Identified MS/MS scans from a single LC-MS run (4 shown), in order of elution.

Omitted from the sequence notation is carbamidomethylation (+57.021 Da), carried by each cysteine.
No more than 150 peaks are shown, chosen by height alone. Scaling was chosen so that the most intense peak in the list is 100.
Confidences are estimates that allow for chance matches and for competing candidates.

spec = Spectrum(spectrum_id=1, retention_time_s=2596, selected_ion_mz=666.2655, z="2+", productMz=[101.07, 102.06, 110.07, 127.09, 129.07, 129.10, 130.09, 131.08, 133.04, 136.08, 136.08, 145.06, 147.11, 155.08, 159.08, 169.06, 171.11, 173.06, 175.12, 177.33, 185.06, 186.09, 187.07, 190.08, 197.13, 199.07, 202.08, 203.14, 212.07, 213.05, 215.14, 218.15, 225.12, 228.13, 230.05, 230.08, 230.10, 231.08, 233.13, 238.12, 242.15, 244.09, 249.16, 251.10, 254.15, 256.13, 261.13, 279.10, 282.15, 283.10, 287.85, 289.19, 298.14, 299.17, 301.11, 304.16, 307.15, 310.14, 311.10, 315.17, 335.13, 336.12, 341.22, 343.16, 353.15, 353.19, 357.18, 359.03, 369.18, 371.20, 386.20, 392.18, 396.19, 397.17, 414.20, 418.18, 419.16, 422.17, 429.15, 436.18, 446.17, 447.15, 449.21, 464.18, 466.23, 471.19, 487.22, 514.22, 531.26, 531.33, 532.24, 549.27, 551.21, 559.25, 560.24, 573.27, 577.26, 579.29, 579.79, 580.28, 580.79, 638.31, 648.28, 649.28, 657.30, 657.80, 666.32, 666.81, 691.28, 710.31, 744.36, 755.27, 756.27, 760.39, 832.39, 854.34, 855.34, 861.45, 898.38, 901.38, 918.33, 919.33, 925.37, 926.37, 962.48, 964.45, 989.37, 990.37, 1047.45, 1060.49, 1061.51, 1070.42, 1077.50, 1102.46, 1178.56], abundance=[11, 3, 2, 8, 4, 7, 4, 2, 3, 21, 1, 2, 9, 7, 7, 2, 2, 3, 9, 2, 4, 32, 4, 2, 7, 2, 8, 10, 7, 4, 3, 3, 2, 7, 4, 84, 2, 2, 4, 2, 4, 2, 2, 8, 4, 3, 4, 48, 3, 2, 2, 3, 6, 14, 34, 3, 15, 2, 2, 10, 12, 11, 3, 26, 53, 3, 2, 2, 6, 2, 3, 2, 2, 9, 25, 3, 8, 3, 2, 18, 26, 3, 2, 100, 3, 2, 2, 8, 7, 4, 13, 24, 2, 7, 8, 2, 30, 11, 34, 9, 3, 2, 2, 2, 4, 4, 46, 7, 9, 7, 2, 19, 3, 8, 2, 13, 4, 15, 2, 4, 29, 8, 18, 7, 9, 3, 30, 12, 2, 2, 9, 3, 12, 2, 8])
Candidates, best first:
1. DNIAYGM[Oxidation]EDCK: near certain
Modifications: oxidation on M7
Measured neutral mass: 1330.516 Da
Fragment matches:
| m/z | ion |
|---|---|
| 147.11 | y1 |
| 307.15 | y2 |
| 422.17 | y3 |
| 551.21 | y4 |
| 755.27 | y6 |
| 918.33 | y7 |
| 989.37 | y8 |
| 1102.46 | y9 |
| 230.08 | b2 |
| 343.16 | b3 |
| 414.20 | b4 |
| 577.26 | b5 |
| 129.10 | y1-H2O |
| 130.09 | y1-NH3 |
| 691.28 | y6-CH4SO |
| 854.34 | y7-CH4SO |
| 925.37 | y8-CH4SO |
| 212.07 | b2-H2O |
| 213.05 | b2-NH3 |
| 396.19 | b4-H2O |
| 397.17 | b4-NH3 |
| 559.25 | b5-H2O |
| 560.24 | b5-NH3 |
| 202.08 | a2 |
| 315.17 | a3 |
| 386.20 | a4 |
| 549.27 | a5 |
| 299.17 | int(NIA) |
| 102.06 | immonium E |
| 133.04 | immonium C(cam) |
| 136.08 | immonium Y |
| 231.08 | b2+i |
| 756.27 | y6+i |
| 855.34 | y7-CH4SO+i |
| 919.33 | y7+i |
| 926.37 | y8-CH4SO+i |
| 990.37 | y8+i |

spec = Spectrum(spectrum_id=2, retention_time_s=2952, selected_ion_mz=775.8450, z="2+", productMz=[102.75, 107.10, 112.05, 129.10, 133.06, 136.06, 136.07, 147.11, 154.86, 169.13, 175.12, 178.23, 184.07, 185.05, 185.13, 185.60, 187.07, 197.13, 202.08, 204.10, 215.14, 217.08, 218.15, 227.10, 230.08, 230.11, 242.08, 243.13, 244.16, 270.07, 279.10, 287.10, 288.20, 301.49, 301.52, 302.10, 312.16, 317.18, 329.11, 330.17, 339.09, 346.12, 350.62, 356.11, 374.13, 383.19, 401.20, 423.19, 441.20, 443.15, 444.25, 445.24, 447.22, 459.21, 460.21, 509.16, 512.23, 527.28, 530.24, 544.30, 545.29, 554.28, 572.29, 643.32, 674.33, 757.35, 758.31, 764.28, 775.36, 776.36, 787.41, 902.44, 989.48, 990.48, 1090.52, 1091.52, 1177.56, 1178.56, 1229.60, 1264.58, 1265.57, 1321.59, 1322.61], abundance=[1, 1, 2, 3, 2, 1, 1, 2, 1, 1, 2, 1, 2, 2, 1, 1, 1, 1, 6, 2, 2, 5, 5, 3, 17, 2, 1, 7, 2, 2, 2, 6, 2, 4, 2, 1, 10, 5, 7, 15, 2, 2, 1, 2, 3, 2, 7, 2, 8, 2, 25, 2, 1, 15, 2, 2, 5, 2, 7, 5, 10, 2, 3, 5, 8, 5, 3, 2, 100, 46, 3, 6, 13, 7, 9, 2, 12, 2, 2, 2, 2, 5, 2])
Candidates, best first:
1. NDGSSTSDLETPEAK: near certain
Modifications: none
Measured neutral mass: 1549.675 Da
Fragment matches:
| m/z | ion |
|---|---|
| 147.11 | y1 |
| 218.15 | y2 |
| 444.25 | y4 |
| 545.29 | y5 |
| 674.33 | y6 |
| 787.41 | y7 |
| 902.44 | y8 |
| 989.48 | y9 |
| 1090.52 | y10 |
| 1177.56 | y11 |
| 1264.58 | y12 |
| 1321.59 | y13 |
| 230.08 | b2 |
| 287.10 | b3 |
| 374.13 | b4 |
| 764.28 | b8 |
| 129.10 | y1-H2O |
| 330.17 | y3-NH3 |
| 527.28 | y5-H2O |
| 270.07 | b3-NH3 |
| 356.11 | b4-H2O |
| 443.15 | b5-H2O |
| 202.08 | a2 |
| 215.14 | int(LE-CO) |
| 227.10 | int(PE) |
| 243.13 | int(LE) |
| 459.21 | int(DLET) |
| 460.21 | int(DLET)+i |
| 990.48 | y9+i |
| 1091.52 | y10+i |
| 1178.56 | y11+i |

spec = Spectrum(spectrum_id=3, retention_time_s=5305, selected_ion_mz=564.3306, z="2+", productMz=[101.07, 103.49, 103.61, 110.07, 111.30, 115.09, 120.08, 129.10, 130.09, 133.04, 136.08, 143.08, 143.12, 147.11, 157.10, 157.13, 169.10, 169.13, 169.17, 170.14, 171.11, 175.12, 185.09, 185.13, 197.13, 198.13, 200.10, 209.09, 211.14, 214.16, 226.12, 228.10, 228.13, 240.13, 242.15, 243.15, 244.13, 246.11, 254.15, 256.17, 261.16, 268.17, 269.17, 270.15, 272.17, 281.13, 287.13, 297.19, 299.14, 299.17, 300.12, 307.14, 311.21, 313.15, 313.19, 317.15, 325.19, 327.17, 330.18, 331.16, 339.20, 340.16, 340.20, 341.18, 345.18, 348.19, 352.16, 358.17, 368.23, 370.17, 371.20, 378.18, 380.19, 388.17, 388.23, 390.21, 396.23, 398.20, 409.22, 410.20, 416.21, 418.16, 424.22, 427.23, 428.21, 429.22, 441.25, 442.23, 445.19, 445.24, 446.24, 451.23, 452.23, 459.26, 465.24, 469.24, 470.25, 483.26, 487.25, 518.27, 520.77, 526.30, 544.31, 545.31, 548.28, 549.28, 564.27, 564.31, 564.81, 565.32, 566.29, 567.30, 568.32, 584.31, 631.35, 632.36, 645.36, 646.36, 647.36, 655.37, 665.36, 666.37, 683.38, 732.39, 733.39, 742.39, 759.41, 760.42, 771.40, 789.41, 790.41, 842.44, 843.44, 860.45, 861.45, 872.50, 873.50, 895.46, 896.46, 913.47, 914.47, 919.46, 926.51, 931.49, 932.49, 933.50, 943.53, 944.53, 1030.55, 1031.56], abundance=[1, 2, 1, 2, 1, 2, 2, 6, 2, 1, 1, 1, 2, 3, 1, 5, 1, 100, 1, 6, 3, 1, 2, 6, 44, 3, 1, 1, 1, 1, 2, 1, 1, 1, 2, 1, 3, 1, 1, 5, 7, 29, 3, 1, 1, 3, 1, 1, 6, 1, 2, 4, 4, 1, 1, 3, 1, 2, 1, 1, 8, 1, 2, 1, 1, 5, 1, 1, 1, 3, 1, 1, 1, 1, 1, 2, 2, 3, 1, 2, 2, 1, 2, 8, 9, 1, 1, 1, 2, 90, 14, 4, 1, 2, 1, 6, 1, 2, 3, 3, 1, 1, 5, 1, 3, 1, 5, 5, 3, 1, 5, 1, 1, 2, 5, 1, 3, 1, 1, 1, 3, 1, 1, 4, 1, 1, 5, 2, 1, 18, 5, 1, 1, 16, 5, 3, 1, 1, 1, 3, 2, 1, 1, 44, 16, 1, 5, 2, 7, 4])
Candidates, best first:
1. ALALQLQSQR: very likely
Modifications: none
Measured neutral mass: 1126.647 Da
Fragment matches:
| m/z | ion |
|---|---|
| 175.12 | y1 |
| 390.21 | y3 |
| 518.27 | y4 |
| 631.35 | y5 |
| 759.41 | y6 |
| 872.50 | y7 |
| 943.53 | y8 |
| 185.13 | b2 |
| 256.17 | b3 |
| 742.39 | y6-NH3 |
| 371.20 | y6-H2O(2+) |
| 926.51 | y8-NH3 |
| 157.13 | a2 |
| 101.07 | immonium Q |
| 632.36 | y5+i |
| 760.42 | y6+i |
| 873.50 | y7+i |
| 944.53 | y8+i |

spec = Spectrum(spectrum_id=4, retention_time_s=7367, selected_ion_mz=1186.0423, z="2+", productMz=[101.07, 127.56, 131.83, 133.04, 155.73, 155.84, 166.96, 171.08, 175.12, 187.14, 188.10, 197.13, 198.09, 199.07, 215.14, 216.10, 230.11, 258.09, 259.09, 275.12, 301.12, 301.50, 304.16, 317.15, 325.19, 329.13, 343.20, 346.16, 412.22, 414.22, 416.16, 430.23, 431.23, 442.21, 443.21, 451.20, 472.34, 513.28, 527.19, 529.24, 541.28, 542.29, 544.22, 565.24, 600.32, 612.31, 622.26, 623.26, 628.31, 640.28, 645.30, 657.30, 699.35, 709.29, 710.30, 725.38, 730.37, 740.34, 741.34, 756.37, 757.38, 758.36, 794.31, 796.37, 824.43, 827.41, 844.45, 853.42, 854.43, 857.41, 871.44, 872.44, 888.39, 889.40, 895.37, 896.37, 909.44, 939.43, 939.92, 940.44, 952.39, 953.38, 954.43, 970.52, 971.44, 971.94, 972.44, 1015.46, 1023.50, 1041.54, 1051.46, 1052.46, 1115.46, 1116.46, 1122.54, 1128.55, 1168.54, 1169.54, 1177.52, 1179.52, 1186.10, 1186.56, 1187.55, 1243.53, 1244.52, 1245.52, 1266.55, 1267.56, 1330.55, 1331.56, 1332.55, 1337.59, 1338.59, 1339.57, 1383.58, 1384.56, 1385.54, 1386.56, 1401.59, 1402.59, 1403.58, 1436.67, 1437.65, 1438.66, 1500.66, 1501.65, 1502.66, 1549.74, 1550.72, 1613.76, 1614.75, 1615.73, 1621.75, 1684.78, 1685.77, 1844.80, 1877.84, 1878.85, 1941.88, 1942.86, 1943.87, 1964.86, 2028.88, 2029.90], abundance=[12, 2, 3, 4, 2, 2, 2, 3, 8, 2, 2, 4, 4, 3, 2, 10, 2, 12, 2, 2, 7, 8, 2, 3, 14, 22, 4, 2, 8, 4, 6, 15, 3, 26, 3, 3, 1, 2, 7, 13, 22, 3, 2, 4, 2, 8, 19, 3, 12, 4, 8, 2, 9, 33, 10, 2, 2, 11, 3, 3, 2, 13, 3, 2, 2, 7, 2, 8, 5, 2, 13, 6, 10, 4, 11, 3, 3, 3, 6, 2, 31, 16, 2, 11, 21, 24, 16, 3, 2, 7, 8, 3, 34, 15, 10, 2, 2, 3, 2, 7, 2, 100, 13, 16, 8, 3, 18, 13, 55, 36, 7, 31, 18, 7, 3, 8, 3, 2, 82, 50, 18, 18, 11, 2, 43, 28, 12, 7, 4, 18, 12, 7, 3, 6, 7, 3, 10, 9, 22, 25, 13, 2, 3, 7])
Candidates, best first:
1. LTQSPCALVASQYGWSGNM[Oxidation]ER: near certain
Modifications: oxidation on M19
Measured neutral mass: 2370.070 Da
Fragment matches:
| m/z | ion |
|---|---|
| 175.12 | y1 |
| 304.16 | y2 |
| 451.20 | y3 |
| 565.24 | y4 |
| 622.26 | y5 |
| 709.29 | y6 |
| 895.37 | y7 |
| 952.39 | y8 |
| 1115.46 | y9 |
| 1243.53 | y10 |
| 1330.55 | y11 |
| 1401.59 | y12 |
| 1500.66 | y13 |
| 1613.76 | y14 |
| 1684.78 | y15 |
| 1844.80 | y16 |
| 1941.88 | y17 |
| 971.44 | y17(2+) |
| 2028.88 | y18 |
| 215.14 | b2 |
| 343.20 | b3 |
| 430.23 | b4 |
| 758.36 | b7 |
| 871.44 | b8 |
| 970.52 | b9 |
| 1041.54 | b10 |
| 1128.55 | b11 |
| 645.30 | y6-CH4SO |
| 888.39 | y8-CH4SO |
| 1051.46 | y9-CH4SO |
| 1179.52 | y10-CH4SO |
| 1266.55 | y11-CH4SO |
| 1337.59 | y12-CH4SO |
| 1383.58 | y12-H2O |
| 1384.56 | y12-NH3 |
| 1549.74 | y14-CH4SO |
| 939.43 | y17-CH4SO(2+) |
| 197.13 | b2-H2O |
| 325.19 | b3-H2O |
| 412.22 | b4-H2O |
| 740.34 | b7-H2O |
| 853.42 | b8-H2O |
| 187.14 | a2 |
| 1177.52 | p-NH3(2+) |
| 188.10 | int(QS-CO) |
| 198.09 | int(QS-H2O) |
| 216.10 | int(QS) |
| 230.11 | int(TQ) |
| 258.09 | int(PC) |
| 317.15 | int(TQS) |
| 329.13 | int(PCA) |
| 416.16 | int(SPCA) |
| 442.21 | int(PCAL) |
| 541.28 | int(PCALV) |
| 101.07 | immonium Q |
| 133.04 | immonium C(cam) |
| 259.09 | int(PC)+i |
| 431.23 | b4+i |
| 443.21 | int(PCAL)+i |
| 542.29 | int(PCALV)+i |
| 623.26 | y5+i |
| 710.30 | y6+i |
| 741.34 | b7-H2O+i |
| 854.43 | b8-H2O+i |
| 872.44 | b8+i |
| 889.40 | y8-CH4SO+i |
| 896.37 | y7+i |
| 971.94 | y17(2+)+i |
| 972.44 | y17(2+)+2i |
| 1116.46 | y9+i |
| 1267.56 | y11-CH4SO+i |
| 1331.56 | y11+i |
| 1332.55 | y11+2i |
| 1338.59 | y12-CH4SO+i |
| 1402.59 | y12+i |
| 1403.58 | y12+2i |
| 1501.65 | y13+i |
| 1502.66 | y13+2i |
| 1614.75 | y14+i |
| 1685.77 | y15+i |
| 2029.90 | y18+i |

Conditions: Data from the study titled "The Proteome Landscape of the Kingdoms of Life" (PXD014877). Recorded for this sample: organism: Gallus gallus; fraction: high-pH fraction 7. Digestion of the proteins employed trypsin. Fragment spectra were generated by HCD and measured on Q Exactive.